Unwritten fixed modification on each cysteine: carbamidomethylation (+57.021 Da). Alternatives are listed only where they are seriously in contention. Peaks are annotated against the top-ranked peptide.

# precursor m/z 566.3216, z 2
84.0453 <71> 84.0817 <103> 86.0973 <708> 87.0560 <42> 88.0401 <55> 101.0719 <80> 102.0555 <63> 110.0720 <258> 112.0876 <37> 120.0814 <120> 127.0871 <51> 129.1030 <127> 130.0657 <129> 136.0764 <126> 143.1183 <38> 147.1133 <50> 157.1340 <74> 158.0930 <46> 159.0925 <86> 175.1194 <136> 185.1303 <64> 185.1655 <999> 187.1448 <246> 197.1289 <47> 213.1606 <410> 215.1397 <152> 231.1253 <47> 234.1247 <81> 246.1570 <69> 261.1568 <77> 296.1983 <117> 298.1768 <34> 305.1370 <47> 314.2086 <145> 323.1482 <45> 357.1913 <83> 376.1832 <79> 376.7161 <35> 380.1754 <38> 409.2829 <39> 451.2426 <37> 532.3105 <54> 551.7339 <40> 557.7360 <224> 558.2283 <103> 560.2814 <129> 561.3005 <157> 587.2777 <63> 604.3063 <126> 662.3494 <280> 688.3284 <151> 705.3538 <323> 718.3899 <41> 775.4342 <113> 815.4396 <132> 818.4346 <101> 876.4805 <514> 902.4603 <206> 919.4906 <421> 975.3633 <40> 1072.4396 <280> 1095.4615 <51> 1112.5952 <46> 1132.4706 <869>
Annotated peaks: {"84.0817": "imm K-NH3", "86.0973": "imm L/I", "88.0401": "imm D", "129.1030": "y(1)-H2O", "147.1133": "y(1)", "185.1655": "a(2)", "187.1448": "int. IT-CO", "197.1289": "int. IT-H2O", "213.1606": "b(2)", "215.1397": "int. IT", "261.1568": "y(3)", "296.1983": "b(3)-H2O", "314.2086": "b(3)", "376.1832": "y(4)", "409.2829": "b(4)-H2O", "451.2426": "y(9)-H2O 2+", "587.2777": "y(6)-NH3", "604.3063": "y(6)", "688.3284": "y(7)-NH3", "705.3538": "y(7)", "818.4346": "y(8)", "902.4603": "y(9)-NH3", "919.4906": "y(9)"}
Possible identities:
1. VITLTGK[Carbamyl]DGGK (0.90)
Mods: carbamylation on K7; Formula: C48H86N14O17; Theoretical neutral mass: 1130.6295 Da; Intensity explained: 49%; Measured neutral mass: 1130.629 Da

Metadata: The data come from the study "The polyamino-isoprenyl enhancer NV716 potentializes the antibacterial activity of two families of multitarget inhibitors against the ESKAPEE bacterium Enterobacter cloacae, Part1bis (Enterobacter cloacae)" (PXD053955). Origin (species): Enterobacter cloacae. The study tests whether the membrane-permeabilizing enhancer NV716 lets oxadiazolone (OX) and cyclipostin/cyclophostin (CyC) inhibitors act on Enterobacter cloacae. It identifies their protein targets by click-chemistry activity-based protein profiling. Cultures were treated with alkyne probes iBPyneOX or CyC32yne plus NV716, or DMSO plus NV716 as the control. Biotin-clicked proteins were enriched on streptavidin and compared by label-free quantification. Experimental condition: strain: ATCC 23355; material: cell lysate; extract: streptavidin enrichment of click-labelled proteins. Digestion protease: trypsin. Note that the instrument was Q Exactive Plus. Fragment peaks have been charge-reduced to 1+ wherever their charge could be determined.